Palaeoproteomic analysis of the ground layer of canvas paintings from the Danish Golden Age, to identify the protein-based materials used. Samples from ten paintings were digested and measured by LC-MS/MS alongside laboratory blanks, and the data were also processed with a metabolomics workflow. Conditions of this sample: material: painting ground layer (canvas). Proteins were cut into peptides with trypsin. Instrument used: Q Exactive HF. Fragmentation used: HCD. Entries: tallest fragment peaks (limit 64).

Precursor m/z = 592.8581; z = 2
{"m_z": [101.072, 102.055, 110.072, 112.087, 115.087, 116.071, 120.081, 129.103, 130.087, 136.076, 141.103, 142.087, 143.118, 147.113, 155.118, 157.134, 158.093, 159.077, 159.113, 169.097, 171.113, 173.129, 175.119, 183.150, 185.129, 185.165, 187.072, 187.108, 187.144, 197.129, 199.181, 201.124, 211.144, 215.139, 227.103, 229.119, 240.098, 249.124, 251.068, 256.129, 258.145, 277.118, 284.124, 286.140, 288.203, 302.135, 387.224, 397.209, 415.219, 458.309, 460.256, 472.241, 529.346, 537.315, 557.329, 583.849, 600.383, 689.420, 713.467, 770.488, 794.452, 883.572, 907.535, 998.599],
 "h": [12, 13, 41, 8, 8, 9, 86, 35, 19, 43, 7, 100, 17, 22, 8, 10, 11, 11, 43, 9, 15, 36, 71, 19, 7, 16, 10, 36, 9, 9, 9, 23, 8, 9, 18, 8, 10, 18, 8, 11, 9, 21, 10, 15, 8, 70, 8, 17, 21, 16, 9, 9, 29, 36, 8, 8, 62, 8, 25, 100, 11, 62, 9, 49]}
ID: K[Carboxymethyl]DIGLAAGLLR (confidence 75%) or something else (confidence 25%)
Measured neutral mass: 1183.702 Da
Ion assignments: [(112.087, "Imm-R-NH3"), (143.118, "internal IG-CO"), (157.134, "internal LA-CO"), (158.093, "y1-NH3+"), (159.113, "a1+"), (171.113, "internal IG"), (175.119, "y1+"), (185.129, "internal LA"), (201.124, "internal DI-CO"), (229.119, "internal DI"), (284.124, "b2-H2O+"), (286.140, "internal DIG"), (288.203, "y2+"), (302.135, "b2+"), (387.224, "a3+"), (397.209, "b3-H2O+"), (415.219, "b3+"), (458.309, "y4+"), (472.241, "b4+"), (529.346, "y5+"), (583.849, "prec-H2O++"), (600.383, "y6+"), (713.467, "y7+"), (770.488, "y8+"), (883.572, "y9+"), (998.599, "y10+")]